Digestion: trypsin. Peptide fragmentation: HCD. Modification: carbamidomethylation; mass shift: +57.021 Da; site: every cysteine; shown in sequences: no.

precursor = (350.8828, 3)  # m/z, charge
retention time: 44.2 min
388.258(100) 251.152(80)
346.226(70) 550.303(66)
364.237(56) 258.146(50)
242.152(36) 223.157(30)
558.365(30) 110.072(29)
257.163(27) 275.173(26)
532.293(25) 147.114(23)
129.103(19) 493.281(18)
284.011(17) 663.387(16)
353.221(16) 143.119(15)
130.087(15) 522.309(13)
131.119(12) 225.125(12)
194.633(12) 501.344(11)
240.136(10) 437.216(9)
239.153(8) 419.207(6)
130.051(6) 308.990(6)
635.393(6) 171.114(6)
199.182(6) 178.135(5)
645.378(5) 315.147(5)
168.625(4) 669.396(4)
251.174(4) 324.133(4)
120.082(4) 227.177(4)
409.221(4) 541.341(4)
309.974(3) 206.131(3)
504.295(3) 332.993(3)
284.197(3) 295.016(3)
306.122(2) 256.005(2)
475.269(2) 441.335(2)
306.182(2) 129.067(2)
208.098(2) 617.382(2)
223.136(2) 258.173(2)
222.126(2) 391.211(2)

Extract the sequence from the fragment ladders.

Precursor at m/z 350.8828 and 3+, hence neutral mass 1049.627 Da.

y series, read from the C-terminus, starting from water plus a proton (19.018):
y1 147.114: +128.096 = K
y2 275.173: +128.059 = Q
y3 388.258: +113.085 = L/I
y4 501.344: +113.086 = L/I
y5 558.365: +57.021 = G
From the last y ion to the intact peptide (MH+): 492.27 = an open gap

b series, N-terminal residue first, counted from a proton (1.007):
b2 251.152: +250.145 = a gap that fits H + L/I (order open)
b3 364.237: +113.085 = L/I
b4 493.281: +129.044 = E
b5 550.303: +57.022 = G
b6 663.387: +113.084 = L/I
Delta mass, final b ion to full peptide (MH+ minus water): 369.24 = an open gap

From these steps alone: [250.145]LEGLLQK. Leu and Ile weigh the same, so both are written L.

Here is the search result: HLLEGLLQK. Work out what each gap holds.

Gap 250.145 -> HL (250.143)
Peptide mass: 1049.623 Da (calculated).

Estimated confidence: very strong, 99%
Fragment matches: 147.114 is y1; 275.173 is y2; 388.258 is y3; 194.633 is y3^2; 501.344 is y4; 251.174 is y4^2; 558.365 is y5; 251.152 is b2; 364.237 is b3; 493.281 is b4; 550.303 is b5; 663.387 is b6; 129.103 is y1-H2O; 130.087 is y1-NH3; 257.163 is y2-H2O; 258.146 is y2-NH3; 541.341 is y5-NH3; 669.396 is y6-H2O; 346.226 is b3-H2O; 475.269 is b4-H2O; 532.293 is b5-H2O; 645.378 is b6-H2O; 223.157 is a2; 522.309 is a5; 635.393 is a6; 143.119 is internal GL-CO; 171.114 is internal GL; 199.182 is internal LL-CO; 227.177 is internal LL; 242.152 is internal LQ; 284.197 is internal GLL; 110.072 is imm(H)